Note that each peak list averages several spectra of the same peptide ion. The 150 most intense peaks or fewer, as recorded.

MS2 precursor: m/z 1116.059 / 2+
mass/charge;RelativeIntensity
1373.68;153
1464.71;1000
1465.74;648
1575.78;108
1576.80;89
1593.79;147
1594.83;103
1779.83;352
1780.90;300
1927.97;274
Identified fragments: y_12 (1464.71); y_12 iso1 (1465.74); y_13-H2O (1575.78); y_13-H2O iso1 (1576.80); y_13 (1593.79); y_13 iso1 (1594.83); y_14 (1779.83); y_14 iso1 (1780.90)
ID: [+304.2054]-FWEPTYEDC[+57.0215]LNLIAR
Probability: 60%

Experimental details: Source species: Arabidopsis thaliana. Fragmentation by CID. Fragment tolerance: 0.5 m/z.